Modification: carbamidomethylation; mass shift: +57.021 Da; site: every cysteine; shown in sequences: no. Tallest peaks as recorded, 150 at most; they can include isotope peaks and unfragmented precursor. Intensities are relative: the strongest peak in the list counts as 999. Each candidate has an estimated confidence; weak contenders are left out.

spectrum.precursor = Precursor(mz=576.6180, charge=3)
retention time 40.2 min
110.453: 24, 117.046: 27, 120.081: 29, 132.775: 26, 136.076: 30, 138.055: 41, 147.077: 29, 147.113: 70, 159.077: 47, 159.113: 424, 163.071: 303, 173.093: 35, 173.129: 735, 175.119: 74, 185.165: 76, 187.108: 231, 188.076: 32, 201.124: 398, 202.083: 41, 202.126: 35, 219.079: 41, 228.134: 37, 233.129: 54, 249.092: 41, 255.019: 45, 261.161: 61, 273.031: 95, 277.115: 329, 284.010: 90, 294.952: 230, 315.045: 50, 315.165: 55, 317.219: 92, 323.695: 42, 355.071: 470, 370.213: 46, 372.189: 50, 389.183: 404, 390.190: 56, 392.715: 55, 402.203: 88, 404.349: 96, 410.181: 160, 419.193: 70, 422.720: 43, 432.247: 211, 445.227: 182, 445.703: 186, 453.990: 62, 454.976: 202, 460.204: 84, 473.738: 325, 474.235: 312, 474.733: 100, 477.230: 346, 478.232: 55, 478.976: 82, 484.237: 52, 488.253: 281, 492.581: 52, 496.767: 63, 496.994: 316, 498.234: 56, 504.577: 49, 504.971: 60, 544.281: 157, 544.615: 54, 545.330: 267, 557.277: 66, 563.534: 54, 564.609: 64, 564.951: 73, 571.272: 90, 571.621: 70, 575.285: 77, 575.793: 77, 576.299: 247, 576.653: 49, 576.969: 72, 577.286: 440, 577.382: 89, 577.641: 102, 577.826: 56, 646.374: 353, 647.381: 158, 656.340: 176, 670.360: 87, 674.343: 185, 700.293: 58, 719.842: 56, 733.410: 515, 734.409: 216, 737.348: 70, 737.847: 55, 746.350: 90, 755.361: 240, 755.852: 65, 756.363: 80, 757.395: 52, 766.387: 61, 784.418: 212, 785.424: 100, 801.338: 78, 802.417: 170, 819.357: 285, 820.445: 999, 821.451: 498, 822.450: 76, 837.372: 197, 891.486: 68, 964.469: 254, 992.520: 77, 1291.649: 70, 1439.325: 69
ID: SIAM[+15.9949]TSETASSTIDGLK [99%]
Modified residues: oxidation on M4; Elemental formula: C70H122N18O30S; Precursor mass error: +1.5 ppm; Matched intensity: 41%; Protein match: Rab proteins geranylgeranyltransferase component A 1 (CHM, P24386); Protein positions: 340-356; Neutral mass: 1726.832 Da
What each peak is: y1 = 147.113; internal-AS = 159.077; y3(2+) = 159.113; internal-TA = 173.093; a2 = 173.129; b2 = 201.124; b2 13C = 202.126; internal-AM[+15.9949] = 219.079; internal-M[+15.9949]T = 249.092; y3 = 317.219; y6(2+) = 323.695; b4 = 419.193; y4 = 432.247; y10-NH3(2+) = 488.253; y10(2+) = 496.767; y5 = 545.330; y6 = 646.374; y6 13C = 647.381; y14-H2O(2+) = 719.842; y7 = 733.410; y7 13C = 734.409; y15-H2O(2+) = 755.361; y15-NH3(2+) = 755.852; b8-H2O = 819.357; y8 = 820.445; y8 13C = 821.451; y8 13C2 = 822.450; b8 = 837.372; y9 = 891.486; y10 = 992.520; y13-H2O = 1291.649

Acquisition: The sample derives from Homo sapiens. The spectra were recorded with HCD fragmentation.